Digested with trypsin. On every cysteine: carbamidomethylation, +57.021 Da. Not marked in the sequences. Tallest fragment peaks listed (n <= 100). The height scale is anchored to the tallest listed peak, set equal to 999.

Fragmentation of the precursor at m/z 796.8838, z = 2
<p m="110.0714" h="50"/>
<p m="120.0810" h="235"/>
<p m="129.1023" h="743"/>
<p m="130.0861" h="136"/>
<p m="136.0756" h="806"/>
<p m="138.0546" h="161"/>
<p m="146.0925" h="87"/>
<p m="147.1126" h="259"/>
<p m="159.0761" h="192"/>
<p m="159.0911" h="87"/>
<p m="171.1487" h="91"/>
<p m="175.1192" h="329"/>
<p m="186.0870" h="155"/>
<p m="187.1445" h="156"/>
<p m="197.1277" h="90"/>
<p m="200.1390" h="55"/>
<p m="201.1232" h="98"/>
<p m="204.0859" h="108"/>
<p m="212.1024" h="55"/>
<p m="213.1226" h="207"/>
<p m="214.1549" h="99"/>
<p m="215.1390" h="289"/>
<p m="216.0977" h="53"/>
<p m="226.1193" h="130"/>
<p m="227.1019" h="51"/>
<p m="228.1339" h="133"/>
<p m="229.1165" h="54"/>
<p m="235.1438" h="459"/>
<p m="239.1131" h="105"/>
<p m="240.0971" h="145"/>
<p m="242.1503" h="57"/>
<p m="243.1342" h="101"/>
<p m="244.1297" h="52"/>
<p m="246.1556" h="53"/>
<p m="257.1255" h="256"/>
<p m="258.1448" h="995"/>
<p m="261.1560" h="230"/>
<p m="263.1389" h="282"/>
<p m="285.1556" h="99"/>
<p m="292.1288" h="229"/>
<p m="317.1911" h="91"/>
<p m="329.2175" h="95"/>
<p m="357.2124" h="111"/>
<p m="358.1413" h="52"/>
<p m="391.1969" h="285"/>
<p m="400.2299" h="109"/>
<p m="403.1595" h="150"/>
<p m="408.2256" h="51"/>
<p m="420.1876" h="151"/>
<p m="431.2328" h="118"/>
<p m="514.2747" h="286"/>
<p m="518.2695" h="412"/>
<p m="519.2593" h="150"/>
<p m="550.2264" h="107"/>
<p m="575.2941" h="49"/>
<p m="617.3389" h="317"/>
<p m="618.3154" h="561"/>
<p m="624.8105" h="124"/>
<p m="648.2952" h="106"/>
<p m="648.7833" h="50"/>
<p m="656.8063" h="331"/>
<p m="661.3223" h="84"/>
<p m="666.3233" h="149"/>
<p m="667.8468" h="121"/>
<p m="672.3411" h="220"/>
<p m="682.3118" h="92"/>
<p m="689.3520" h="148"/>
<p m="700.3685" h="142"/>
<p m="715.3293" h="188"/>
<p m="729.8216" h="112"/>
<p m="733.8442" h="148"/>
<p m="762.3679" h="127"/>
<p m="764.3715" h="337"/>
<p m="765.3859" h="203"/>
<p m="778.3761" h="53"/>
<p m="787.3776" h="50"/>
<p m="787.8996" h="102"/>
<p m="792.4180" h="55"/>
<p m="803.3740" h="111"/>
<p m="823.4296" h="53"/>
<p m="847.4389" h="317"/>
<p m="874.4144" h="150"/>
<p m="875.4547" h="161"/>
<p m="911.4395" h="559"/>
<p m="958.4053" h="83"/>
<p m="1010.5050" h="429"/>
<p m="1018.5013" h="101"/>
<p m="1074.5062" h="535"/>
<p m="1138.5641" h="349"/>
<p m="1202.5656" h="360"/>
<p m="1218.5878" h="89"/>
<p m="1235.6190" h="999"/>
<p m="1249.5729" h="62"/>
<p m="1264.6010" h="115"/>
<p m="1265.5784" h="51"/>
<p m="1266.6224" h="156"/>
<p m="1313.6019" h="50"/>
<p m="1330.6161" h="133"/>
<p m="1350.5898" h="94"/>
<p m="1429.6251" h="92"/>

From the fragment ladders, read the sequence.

Taking the precursor at m/z 796.8838 with its charge of 2+, we get a neutral mass of 1591.753 Da.

y ladder from the C-terminus, baseline water + proton = 19.018:
y1 175.1192: +156.1014 = R
y2 246.1556: +71.0364 = A
y3 317.1911: +71.0355 = A
y4 431.2328: +114.0417 = N
y5 518.2695: +87.0367 = S
y6 617.3389: +99.0694 = V
y7 764.3715: +147.0326 = M(+15.99)
y8 911.4395: +147.0680 = F
y9 1074.5062: +163.0667 = Y
y10 1202.5656: +128.0594 = Q
y11 1330.6161: +128.0505 = Q
Between the last y ion and the whole peptide (MH+): 262.14 = tentatively V + Y, order unknown

Reading from the N-terminal end, the b series starts at a proton (1.007):
b2 263.1389: +262.1316 = tentatively V + Y, order unknown
b3 391.1969: +128.0580 = Q
b4 519.2593: +128.0624 = Q
b5 682.3118: +163.0525 = Y

Result: <262.1316>QQYFM(ox)VSNAAR, incomplete where a mass is shown.

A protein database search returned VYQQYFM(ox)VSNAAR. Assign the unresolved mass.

262.1316 Da is VY, whose residues add up to 262.132.
The peptide's calculated mass is 1591.745 Da.

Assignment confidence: high, 99%
Annotation: 120.08: Imm-F | 136.08: Imm-Y | 175.12: y1 | 235.14: a2 | 246.16: y2 | 257.13: internal NAA | 263.14: b2 | 317.19: y3 | 391.20: b3 | 420.19: internal YQQ | 431.23: y4 | 518.27: y5 | 519.26: b4 | 617.34: y6 | 656.81: y11-18(2+) | 682.31: b5 | 700.37: y7-64 | 764.37: y7 | 847.44: y8-64 | 911.44: y8 | 958.41: b7-18 | 1010.51: y9-64 | 1074.51: y9 | 1138.56: y10-64 | 1202.57: y10 | 1266.62: y11-64 | 1313.60: y11-17 | 1330.62: y11